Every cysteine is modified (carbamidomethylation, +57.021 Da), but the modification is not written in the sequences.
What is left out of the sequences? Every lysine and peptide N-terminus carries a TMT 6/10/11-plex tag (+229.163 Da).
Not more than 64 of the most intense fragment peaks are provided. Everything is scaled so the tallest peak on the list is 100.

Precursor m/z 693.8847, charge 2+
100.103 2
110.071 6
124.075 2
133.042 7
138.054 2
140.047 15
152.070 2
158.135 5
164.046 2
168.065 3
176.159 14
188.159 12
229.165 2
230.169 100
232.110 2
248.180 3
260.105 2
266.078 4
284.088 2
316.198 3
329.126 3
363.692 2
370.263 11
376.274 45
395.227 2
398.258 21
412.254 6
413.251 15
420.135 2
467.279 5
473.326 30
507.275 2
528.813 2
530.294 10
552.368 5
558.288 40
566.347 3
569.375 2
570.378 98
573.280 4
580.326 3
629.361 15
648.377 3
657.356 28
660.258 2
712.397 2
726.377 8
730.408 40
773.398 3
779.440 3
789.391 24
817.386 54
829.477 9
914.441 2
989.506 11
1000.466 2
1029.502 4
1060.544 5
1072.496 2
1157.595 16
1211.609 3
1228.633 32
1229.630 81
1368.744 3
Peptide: PACVCPPK
Reliability: confident
Modified residues: only the fixed ones
Monoisotopic mass: 1385.7565 Da
Mass error: -1.2 ppm
Explained intensity: 66%
Bonds covered: 7 of 7
Residues the ladder does not order: none
Labelled peaks:
ion	m/z
tag ion	230.169
y3	570.378
b5	817.386
y1	376.274
b3	558.288
y4	730.408
y2	473.326
b4	657.356
a5	789.391
b2	398.258
a4	629.361
a2	370.263
y6	989.506
a3	530.294
y5	829.477
immonium C(cam)	133.042
y7	1060.544
y3-H2O	552.368
b6	914.441
y4-H2O	712.397
CV internal	260.105
CVC internal	420.135
CV-CO internal	232.110

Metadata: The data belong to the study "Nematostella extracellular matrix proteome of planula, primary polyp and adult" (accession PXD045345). Taxon: Nematostella vectensis. Sample conditions: material: decellularized mesoglea (extracellular matrix). Digestion enzyme: trypsin. The instrument in this experiment was Q Exactive.